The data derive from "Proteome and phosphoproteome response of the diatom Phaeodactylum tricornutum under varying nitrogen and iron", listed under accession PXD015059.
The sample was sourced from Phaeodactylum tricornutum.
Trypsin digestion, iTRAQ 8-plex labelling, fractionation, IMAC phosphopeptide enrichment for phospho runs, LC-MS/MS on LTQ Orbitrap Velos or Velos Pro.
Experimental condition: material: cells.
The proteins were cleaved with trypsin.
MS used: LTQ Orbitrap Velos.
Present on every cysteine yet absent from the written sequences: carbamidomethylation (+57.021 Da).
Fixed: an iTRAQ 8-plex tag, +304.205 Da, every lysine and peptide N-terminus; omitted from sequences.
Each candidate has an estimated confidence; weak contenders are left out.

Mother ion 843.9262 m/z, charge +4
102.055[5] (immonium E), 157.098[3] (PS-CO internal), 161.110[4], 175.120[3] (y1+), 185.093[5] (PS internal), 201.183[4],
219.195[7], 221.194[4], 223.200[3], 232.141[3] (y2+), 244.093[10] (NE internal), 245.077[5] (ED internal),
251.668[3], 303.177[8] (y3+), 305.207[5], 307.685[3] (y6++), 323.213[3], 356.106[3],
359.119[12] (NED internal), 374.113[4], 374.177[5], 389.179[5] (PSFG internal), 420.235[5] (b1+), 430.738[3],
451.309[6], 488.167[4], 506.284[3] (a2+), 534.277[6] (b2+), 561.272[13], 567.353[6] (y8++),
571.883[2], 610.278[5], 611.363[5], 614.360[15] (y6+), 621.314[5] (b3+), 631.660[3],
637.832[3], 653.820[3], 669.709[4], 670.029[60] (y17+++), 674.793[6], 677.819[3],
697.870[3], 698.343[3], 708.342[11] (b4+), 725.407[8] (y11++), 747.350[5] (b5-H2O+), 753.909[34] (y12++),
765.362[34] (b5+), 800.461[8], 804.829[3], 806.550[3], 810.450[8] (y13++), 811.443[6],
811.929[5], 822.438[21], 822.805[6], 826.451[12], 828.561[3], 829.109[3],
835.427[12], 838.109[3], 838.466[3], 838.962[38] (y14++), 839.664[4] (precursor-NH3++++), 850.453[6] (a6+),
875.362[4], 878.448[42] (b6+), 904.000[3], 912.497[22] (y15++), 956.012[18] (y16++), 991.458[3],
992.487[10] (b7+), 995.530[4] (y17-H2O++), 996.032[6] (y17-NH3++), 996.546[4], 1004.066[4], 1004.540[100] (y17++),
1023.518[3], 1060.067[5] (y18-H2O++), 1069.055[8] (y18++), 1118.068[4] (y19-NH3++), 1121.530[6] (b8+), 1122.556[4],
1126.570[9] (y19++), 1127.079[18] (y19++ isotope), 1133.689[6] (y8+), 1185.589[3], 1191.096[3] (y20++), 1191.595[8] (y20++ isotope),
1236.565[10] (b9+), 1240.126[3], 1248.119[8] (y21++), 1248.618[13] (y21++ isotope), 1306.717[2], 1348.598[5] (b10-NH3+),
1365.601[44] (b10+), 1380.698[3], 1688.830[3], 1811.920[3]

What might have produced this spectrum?
DNSSGINEDEPSFGLGSNDSKPTIAGR
Confidence in the match: 99%

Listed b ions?
b1, b2, b3, b4, b5, b6, b7, b8, b9 and b10.

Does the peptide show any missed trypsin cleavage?
No missed sites.